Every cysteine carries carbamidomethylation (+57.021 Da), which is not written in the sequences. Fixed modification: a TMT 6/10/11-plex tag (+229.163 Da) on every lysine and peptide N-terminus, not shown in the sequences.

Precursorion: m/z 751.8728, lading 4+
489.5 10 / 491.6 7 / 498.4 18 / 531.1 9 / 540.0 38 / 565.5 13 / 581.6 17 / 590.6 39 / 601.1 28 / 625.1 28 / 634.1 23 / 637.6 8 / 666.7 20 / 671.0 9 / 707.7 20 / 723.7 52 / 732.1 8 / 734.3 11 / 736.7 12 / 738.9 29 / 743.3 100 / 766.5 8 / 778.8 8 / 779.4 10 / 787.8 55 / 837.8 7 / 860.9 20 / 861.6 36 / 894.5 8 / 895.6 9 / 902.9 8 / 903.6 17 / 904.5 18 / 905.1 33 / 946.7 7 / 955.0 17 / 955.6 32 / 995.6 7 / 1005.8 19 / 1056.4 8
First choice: NFFQQTTTSFQNMAFQDHPEK
Match confidence: very strong
PTMs: only the fixed ones | Precursor error: +1.0 ppm | Matched intensity: 30% | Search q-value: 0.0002 | From protein: Nesprin-2 (SYNE2, Q8WXH0) | Residues: 3597-3617 | Protein's organism: Homo sapiens
Identified fragments: 565.5 = y7^2, 723.7 = y10^2, 787.8 = y11^2, 860.9 = y12^2, 904.5 = y13^2, 955.0 = y14^2, 1005.8 = y15^2, 1056.4 = y16^2, 766.5 = b4, 894.5 = b5, 995.6 = b6, 837.8 = b12^2, 902.9 = b13^2, 895.6 = y13-18^2

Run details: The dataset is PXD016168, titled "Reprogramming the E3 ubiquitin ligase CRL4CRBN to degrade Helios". The specimen is from Homo sapiens. Sample details: run type: fraction series; strain: Jurkat; material: cells; health: T-cell acute lymphoblastic leukemia cell line; time: 4 hours; tmt channels: vehicle (DMSO) x3, ALV1 1 µM, ALV2 1 µM; fraction: 16. Proteins were cut into peptides with trypsin. How were the spectra acquired? On Orbitrap Fusion Lumos, using CID. Expect fragment mass errors of up to 0.5 m/z.